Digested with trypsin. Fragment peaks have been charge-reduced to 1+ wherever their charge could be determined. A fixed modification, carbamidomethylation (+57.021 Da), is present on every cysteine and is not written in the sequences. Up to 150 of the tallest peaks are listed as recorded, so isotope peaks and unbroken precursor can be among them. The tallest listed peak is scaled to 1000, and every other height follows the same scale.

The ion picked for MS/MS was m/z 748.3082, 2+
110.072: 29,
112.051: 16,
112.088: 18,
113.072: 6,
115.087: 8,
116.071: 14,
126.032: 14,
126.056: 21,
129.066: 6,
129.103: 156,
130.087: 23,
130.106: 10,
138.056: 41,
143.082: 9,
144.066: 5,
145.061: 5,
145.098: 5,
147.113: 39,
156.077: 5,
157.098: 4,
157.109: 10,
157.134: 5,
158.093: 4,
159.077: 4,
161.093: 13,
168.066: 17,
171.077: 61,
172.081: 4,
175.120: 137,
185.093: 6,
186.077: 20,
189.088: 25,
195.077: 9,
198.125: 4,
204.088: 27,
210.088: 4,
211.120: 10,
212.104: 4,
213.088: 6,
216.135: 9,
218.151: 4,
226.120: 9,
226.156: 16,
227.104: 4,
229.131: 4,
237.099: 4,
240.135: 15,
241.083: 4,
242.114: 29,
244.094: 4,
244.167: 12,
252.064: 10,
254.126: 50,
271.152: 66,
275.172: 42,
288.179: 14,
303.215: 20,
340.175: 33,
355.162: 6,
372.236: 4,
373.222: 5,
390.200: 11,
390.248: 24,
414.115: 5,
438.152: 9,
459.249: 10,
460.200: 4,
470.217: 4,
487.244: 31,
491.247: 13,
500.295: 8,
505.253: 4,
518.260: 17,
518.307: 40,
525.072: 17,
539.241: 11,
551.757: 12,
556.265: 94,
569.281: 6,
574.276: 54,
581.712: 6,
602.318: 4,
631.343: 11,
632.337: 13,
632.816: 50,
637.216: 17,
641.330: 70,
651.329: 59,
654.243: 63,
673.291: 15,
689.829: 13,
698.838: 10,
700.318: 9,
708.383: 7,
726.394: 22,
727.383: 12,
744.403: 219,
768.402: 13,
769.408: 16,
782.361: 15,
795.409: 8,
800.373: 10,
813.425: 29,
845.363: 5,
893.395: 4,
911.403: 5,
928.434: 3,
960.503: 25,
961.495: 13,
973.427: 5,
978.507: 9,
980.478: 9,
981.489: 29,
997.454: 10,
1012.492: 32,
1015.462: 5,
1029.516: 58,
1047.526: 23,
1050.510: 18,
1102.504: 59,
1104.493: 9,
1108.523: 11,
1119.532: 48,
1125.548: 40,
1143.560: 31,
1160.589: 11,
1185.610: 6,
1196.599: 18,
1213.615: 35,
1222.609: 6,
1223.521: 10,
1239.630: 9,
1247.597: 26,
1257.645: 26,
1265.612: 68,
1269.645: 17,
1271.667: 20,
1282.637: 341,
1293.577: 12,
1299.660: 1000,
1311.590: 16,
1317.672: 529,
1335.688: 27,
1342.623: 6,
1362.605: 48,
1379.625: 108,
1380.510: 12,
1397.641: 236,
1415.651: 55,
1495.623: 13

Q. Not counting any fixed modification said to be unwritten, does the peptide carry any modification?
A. Yes. Mods: phosphorylation on S3 and phosphorylation on S5.

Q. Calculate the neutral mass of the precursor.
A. First m/z − 1.00728, then × 2: 1494.602 Da.

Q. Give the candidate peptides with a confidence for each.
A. NRS(ph)FS(ph)PEQSKR
Reliability: confident
Could also be: none in contention

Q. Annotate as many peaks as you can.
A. immonium R-NH3 (112.088); y1-H2O (157.109); y1-NH3 (158.093); y1 (175.120); b2-NH3 (254.126); b2 (271.152); y2 (303.215); b3-H3PO4 (340.175); y3-H2O (372.236); y3-NH3 (373.222); y3 (390.248); b3 (438.152); b4-H3PO4 (487.244); y4-H2O (500.295); y4 (518.307); b5-H3PO4 (654.243); y6-H2O (726.394); y6-NH3 (727.383); y6 (744.403); y7-H3PO4 (813.425); y7-H2O (893.395); y7 (911.403); y8-H3PO4 (960.503); b10-H3PO4 (1223.521); precursor (1495.623)

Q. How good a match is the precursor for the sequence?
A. The m/z calculates to 748.3082, so the error is 0.0 ppm.

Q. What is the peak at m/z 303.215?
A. What appears at m/z 303.215 is y2, namely the last 2 residues (KR), charge 1+.